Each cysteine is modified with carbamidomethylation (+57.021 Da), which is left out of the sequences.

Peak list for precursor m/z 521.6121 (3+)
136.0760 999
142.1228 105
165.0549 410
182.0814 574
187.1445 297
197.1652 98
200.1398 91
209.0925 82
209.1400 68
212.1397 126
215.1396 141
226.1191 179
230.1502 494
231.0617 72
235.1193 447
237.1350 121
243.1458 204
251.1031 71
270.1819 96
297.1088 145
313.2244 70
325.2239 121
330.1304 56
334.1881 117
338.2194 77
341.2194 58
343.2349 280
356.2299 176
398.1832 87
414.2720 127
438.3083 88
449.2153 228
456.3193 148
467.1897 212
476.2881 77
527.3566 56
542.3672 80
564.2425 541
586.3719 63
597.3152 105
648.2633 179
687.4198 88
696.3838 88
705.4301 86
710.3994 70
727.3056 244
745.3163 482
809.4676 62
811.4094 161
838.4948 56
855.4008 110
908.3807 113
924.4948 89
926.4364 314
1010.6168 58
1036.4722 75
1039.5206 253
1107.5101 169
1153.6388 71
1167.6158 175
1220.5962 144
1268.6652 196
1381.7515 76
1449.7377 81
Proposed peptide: ITKIAKYPHVDDY 99%
PTMs: none | Chemical formula: C73H111N17O21 | Theoretical neutral mass: 1561.8140 Da | Error: +0.3 ppm | Cleavages seen: 10 of 12 | Protein's organism: Caenorhabditis elegans | Order not fixed by the main ion series: H9-D11
Assigned peaks: 182.0814 [y1] | 297.1088 [y2] | 648.2633 [y5] | 745.3163 [y6] | 908.3807 [y7] | 1036.4722 [y8] | 1107.5101 [y9] | 1220.5962 [y10] | 1449.7377 [y12] | 215.1396 [b2] | 343.2349 [b3] | 456.3193 [b4] | 527.3566 [b5] | 1381.7515 [b12] | 727.3056 [y6-H2O] | 325.2239 [b3-H2O] | 438.3083 [b4-H2O] | 187.1445 [a2] | 200.1398 [int. AK] | 209.1400 [int. HV-CO] | 212.1397 [int. TK-H2O] | 230.1502 [int. TK] | 231.0617 [int. DD] | 235.1193 [int. PH] | 237.1350 [int. HV] | 313.2244 [int. KIA] | 330.1304 [int. VDD] | 334.1881 [int. PHV] | 398.1832 [int. YPH] | 414.2720 [int. TKIA] | 449.2153 [int. PHVD] | 467.1897 [int. HVDD] | 476.2881 [int. IAKY] | 564.2425 [int. PHVDD] | 136.0760 [immonium Y]

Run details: In terms of species, the sample is from Caenorhabditis elegans. Proteolytic enzyme: chymotrypsin.